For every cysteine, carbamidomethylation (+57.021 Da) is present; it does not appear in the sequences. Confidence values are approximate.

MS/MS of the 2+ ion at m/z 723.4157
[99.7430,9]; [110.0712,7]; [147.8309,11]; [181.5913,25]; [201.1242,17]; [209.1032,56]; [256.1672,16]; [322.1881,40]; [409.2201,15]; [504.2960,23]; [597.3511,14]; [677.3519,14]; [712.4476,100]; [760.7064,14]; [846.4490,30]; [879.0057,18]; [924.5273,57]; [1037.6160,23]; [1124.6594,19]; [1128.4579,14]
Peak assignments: 712.45 = y6, 924.53 = y8, 1037.62 = y9, 209.10 = b2, 322.19 = b3, 409.22 = b4, 504.30 = b5-H2O, 201.12 = int LS, 110.07 = imm H
Candidates:
- AHLSLPDPQALKR, probability 90%
Modified residues: none; Elemental formula: C64H108N20O18; Calculated mass: 1444.8150 Da; Matched intensity: 65%; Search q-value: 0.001; From protein: Progranulin (GRN, P28799); Taxon: Homo sapiens; Order taken from the database: A1-H2, P6-D7, P8-R13

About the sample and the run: Sampled organism(s): Homo sapiens. The sample: strain: HCCLM3; material: cells; treatment: ionizing irradiation; extract: CRTC2 pull-down, tryptic digest. Digest: trypsin. The measurements used Orbitrap Eclipse as the mass spectrometer and HCD for fragmentation.